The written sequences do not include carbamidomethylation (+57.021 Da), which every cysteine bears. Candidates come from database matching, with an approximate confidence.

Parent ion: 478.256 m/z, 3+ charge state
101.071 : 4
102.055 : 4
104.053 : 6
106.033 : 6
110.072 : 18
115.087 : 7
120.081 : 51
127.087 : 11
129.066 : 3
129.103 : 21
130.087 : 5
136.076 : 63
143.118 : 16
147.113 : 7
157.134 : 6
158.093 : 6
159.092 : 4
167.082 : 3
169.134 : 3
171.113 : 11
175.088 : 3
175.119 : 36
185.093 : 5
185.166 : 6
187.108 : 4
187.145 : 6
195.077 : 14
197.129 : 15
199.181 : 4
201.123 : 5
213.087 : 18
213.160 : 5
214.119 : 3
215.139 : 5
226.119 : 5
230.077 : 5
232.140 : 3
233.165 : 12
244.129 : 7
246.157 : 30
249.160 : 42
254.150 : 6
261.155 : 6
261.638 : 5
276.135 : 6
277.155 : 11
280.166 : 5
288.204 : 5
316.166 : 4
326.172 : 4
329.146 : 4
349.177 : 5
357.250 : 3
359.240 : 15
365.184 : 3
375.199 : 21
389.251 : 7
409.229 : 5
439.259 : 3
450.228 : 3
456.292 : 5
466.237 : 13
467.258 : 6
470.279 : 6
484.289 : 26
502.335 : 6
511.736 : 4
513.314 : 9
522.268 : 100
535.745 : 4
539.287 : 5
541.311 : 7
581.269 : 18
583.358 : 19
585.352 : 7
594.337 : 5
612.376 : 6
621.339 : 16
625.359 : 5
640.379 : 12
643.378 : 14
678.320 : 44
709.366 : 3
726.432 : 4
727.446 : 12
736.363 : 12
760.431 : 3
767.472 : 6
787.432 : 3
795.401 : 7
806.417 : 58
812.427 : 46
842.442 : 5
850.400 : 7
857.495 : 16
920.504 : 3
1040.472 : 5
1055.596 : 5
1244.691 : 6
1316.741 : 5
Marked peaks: {"y1": 175.119, "y2": 246.157, "y3": 375.199, "y4": 522.268, "y4²⁺": 261.638, "y5": 621.339, "y6": 736.363, "y7": 850.400, "b5": 484.289, "b6": 583.358, "b8": 812.427, "y1-NH3": 158.093, "y8-H2O²⁺": 466.237, "b5-NH3": 467.258, "b8-NH3": 795.401, "a5": 456.292, "int. VND": 329.146, "Imm-E": 102.055, "Imm-F": 120.081}
Ranked matches:
1) KANGLVNDVFEAR, 0.99
Formula: C62H101N19O20
Calculated mass: 1431.7470 Da
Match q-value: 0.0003
Protein's organism: Enterobacter cloacae
Precursor neutral mass: 1431.746 Da

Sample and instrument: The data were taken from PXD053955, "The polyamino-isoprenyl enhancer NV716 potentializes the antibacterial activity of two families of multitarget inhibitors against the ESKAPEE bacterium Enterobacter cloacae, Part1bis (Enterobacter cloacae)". The sample was obtained from Enterobacter cloacae. Conditions of this sample: strain: ATCC 23355; material: cell lysate; extract: streptavidin enrichment of click-labelled proteins. Enzyme used for proteolysis: trypsin. Mass spectrometer: Q Exactive Plus. Multiply charged fragments may be listed at their singly charged m/z, since the data were charge-deconvoluted.